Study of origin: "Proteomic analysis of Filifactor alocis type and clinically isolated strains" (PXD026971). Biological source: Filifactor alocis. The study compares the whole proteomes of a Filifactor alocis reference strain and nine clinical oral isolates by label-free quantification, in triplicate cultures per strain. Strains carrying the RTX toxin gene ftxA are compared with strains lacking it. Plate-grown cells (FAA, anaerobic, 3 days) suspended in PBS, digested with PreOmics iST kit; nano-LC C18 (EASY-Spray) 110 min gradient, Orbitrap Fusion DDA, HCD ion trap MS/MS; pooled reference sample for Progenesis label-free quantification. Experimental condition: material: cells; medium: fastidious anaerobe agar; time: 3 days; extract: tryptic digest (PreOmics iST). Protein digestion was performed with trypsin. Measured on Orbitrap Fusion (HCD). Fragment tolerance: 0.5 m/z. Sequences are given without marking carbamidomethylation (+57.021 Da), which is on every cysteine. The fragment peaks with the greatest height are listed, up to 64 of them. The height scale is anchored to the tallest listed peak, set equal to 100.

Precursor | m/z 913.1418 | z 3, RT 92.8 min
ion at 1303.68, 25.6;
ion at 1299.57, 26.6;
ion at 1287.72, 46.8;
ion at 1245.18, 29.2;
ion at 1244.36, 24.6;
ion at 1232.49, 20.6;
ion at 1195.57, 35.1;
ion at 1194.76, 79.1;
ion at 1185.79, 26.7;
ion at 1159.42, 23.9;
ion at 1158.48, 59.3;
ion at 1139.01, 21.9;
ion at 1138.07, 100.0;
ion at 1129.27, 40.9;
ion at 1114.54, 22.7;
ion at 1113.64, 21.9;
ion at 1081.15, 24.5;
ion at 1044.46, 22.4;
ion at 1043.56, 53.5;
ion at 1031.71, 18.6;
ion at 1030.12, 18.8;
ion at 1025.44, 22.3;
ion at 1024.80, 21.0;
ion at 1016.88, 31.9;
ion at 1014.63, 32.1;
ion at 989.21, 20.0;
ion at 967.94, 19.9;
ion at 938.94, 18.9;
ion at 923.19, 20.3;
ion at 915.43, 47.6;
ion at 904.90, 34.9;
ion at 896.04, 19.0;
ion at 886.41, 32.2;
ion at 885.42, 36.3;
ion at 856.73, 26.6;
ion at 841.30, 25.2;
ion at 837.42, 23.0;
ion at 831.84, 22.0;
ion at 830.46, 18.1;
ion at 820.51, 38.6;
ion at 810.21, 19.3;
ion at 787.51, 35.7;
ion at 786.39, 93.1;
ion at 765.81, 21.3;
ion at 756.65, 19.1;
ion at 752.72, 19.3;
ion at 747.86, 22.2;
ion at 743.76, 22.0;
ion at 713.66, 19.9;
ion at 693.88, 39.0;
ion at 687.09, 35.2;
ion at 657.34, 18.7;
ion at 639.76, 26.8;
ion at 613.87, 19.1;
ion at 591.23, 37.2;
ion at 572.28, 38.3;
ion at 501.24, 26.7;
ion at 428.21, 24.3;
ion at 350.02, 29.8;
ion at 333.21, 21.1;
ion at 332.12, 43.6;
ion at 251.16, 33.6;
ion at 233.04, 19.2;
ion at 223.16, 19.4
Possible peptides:
1. YSVINIDRLNDFEDGTVVDAQLLK - 99%
Matched intensity: 45%; Cleavages seen: 13 of 23; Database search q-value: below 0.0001; From protein: Large ribosomal subunit protein uL15 (rplO, D6GQ53); Protein positions: 76-99; Precursor neutral mass: 2736.404 Da; Order not fixed by the main ion series: Y1-S2, D7-D11, F12-E13, G15-T16, Q21-K24
What each peak is: b2-H2O at 233.04; b2 or y4 2+ at 251.16; b3-H2O at 332.12; b3 at 350.02; y4 at 501.24; y5 at 572.28; y6 at 687.09; y7 at 786.39; y7 iso1 at 787.51; y8 at 885.42; y18 2+ at 1024.80; y10 at 1043.56; y10 iso1 at 1044.46; y19 2+ at 1081.15; y20 2+ at 1138.07; y11 at 1158.48; y11 iso1 at 1159.42; y21 2+ at 1194.76; y22 2+ at 1244.36; y23 2+ or y12 at 1287.72; b11 at 1303.68